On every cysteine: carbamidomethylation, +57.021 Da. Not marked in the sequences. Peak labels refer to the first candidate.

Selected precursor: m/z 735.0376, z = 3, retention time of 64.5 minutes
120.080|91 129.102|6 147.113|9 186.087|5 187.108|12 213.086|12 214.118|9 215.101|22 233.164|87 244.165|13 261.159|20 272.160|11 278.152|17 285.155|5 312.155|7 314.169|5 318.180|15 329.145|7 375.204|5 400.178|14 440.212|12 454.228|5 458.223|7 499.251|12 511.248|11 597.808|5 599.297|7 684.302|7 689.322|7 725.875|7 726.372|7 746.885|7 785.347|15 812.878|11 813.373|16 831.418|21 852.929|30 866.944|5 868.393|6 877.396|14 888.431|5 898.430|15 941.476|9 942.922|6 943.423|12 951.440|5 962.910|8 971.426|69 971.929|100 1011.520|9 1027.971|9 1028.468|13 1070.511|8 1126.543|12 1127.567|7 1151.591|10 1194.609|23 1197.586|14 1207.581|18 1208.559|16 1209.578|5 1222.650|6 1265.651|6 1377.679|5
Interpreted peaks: y1-18 = 129.102; y1 = 147.113; a2 = 187.108; b2 = 215.101; y2 = 244.165; b3 = 314.169; y3 = 375.204; b5 = 499.251; y9^2 = 597.808; y12^2 = 746.885; y14^2 = 852.929; y9 = 1194.609; y10 = 1265.651
Leading candidate: VDVNAPDVQAPDWHLK(+43.01)MPK
P(correct): 85%
Other possibilities: other 15%
Modifications: carbamylation on K16
Error: +0.8 ppm
Protein's organism: Homo sapiens
Residues the ladder does not order: V1-D2, N4-A5, P6-D7, V8-Q9, P11-K16

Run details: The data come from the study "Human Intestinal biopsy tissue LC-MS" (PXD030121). Taxonomy: Homo sapiens. Sample conditions: material: colon biopsy tissue; clinical group: severe ulcerative colitis; treatment: none (no infliximab history). Digestion was done with trypsin. Fragmentation was carried out by HCD, with Orbitrap Exploris 480 as the instrument.